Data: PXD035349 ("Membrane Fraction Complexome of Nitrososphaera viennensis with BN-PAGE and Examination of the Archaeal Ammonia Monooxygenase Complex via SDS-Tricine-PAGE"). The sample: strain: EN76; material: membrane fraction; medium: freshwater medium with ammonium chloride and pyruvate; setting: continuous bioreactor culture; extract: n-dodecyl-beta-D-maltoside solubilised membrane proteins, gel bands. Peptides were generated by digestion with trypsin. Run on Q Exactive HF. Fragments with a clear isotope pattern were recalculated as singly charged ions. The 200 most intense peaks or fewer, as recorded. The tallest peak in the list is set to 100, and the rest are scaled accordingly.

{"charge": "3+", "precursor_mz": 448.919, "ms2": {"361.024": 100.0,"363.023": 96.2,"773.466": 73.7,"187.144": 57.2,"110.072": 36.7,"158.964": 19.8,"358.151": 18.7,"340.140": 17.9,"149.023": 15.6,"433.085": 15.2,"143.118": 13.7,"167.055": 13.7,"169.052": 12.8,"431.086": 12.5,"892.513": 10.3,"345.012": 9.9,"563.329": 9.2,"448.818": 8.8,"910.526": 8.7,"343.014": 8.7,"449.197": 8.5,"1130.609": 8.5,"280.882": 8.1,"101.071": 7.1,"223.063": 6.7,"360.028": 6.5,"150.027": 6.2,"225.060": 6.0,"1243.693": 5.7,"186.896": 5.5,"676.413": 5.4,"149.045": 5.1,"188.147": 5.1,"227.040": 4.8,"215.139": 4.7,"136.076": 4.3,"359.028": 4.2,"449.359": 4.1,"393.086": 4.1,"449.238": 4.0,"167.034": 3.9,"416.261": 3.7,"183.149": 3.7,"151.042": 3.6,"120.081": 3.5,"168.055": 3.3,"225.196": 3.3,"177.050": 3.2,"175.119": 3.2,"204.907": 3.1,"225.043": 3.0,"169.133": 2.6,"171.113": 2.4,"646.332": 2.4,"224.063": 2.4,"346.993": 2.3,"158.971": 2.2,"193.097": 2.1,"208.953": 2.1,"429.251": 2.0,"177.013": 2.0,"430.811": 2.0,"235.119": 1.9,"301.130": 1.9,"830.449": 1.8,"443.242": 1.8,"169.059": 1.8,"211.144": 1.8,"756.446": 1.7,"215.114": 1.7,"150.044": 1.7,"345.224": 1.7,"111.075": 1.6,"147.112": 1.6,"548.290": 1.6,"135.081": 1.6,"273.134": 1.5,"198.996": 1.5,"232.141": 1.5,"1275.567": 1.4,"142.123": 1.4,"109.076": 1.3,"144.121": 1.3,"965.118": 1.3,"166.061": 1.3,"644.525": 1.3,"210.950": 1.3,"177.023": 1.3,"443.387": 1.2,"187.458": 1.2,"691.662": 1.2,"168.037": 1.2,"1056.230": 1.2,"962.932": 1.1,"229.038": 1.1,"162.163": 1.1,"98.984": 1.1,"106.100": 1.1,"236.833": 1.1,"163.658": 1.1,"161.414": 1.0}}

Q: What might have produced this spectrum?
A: TLGYHPLFALGR
Confidence in the match: confident

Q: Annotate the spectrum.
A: 175.119 (y_1); 232.141 (y_2); 345.224 (y_3); 416.261 (y_4); 563.329 (y_5); 676.413 (y_6); 773.466 (y_7); 910.526 (y_8); 1130.609 (y_10); 1243.693 (y_11); 215.139 (b_2); 215.114 (y_2-NH3); 756.446 (y_7-NH3); 187.144 (a_2); 443.242 (prec-NH3^3); 358.151 (internal GYH); 429.251 (internal PLFA); 110.072 (immonium H); 120.081 (immonium F); 136.076 (immonium Y); 111.075 (immonium H M+1); 188.147 (a_2 M+1)

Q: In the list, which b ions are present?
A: b2.

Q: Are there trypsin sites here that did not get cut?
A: None present.

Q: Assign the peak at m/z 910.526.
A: m/z: 910.526 | Ion: y_8 | Description: the last 8 residues (HPLFALGR), charge 1+

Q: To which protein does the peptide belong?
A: Glycosyltransferase 2-like domain-containing protein (NVIE_008700, A0A060HPF0), residues 207 to 218.